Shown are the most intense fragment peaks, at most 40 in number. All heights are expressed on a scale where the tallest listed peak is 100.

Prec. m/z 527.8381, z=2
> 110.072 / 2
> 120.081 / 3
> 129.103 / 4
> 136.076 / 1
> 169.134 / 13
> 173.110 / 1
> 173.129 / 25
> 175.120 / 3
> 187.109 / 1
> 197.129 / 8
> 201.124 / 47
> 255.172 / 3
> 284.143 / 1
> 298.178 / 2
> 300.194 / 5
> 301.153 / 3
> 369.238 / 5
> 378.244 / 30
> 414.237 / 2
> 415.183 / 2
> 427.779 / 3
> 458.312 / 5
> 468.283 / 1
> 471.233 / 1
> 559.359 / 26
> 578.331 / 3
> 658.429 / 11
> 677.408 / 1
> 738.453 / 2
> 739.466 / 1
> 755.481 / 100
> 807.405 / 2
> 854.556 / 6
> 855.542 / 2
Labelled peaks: y1 +R (175.120), y4 +GLL (458.312), y5 +T (559.359), y6 +V (658.429), y7 +P (755.481), y7(2+) (378.244), y8 +V (854.556), y8(2+) (427.779), b2 +SL (201.124), b3 +V (300.194), y7-17 (738.453), y7-18(2+) (369.238), a2 (173.129), int(VP-28) (169.134), int(VP) (197.129), int(PVT) (298.178), int(PVTGL) (468.283)
ID: SLVPVTGLLR (99%)
Calculated mass: 1053.6546 Da | Matched intensity: 90% | Protein match: D-tagatose-1,6-bisphosphate aldolase subunit GatY (DEACI_0378, A0A8S0WVP0)

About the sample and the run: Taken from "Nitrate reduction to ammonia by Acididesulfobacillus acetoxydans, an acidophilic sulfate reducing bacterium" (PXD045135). Source organism: Acididesulfobacillus acetoxydans. Recorded for this sample: strain: DSM 29876; material: cells; medium: anoxic basal medium with glycerol and yeast extract; time: mid-exponential phase; treatment: nitrate as electron acceptor (20 mM nitrate). The protein sample was treated with trypsin for digestion. Data were collected with HCD fragmentation on Orbitrap Exploris 480.